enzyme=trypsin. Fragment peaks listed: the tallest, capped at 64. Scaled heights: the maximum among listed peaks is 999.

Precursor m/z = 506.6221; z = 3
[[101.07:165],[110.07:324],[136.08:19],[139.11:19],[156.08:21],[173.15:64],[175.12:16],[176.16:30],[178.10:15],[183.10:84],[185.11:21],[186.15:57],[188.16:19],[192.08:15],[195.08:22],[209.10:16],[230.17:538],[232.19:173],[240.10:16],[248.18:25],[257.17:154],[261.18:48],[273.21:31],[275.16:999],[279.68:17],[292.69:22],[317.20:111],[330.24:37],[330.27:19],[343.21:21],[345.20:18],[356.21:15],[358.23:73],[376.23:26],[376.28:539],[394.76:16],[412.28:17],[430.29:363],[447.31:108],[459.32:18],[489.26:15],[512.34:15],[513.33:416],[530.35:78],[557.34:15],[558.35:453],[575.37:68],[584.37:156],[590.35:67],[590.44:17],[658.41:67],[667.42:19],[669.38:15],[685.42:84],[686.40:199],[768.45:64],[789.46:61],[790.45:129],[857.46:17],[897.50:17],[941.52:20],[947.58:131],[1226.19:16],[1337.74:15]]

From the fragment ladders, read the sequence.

The neutral mass is 1516.844 Da for the 3+ precursor at m/z 506.6221.

Take water plus a proton (19.018) as the start and read the y series from the C-terminus:
y1 376.28: +357.26 = K(+229.16)
y2 513.33: +137.05 = H
y3 584.37: +71.04 = A
y4 685.42: +101.05 = T
Whole peptide (MH+) minus the last y ion: 832.43 = a gap, left open

b ions in order from the N-terminus, measured from a proton (1.007):
b1 317.20: +316.19 = S with the terminal +229.16
b2 430.29: +113.09 = L/I
b3 558.35: +128.06 = Q
b4 686.40: +128.05 = Q

Between the cleavages of b 686.40 and y 685.42, by the precursor mass: 147.04 = M(+15.99)

Peptide: [TMT6plex]-SLQQM[Oxidation]TAHK[TMT6plex] | calculated mass: 1516.844 Da. Note that the steps do not separate L from I.

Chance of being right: 99%
Identified fragments: 376.28 [y1 +K[TMT6plex]] | 513.33 [y2 +H] | 257.17 [y2^2] | 584.37 [y3 +A] | 292.69 [y3^2] | 685.42 [y4 +T] | 343.21 [y4^2] | 317.20 [b1 +[TMT6plex]-S] | 430.29 [b2 +L] | 558.35 [b3 +Q] | 686.40 [b4 +Q] | 768.45 [y5-CH4SO] | 412.28 [b2-H2O] | 669.38 [b4-NH3] | 941.52 [b7-CH4SO] | 530.35 [a3] | 658.41 [a4] | 209.10 [AH internal] | 101.07 [Q immonium] | 110.07 [H immonium] | 230.17 [whole tag]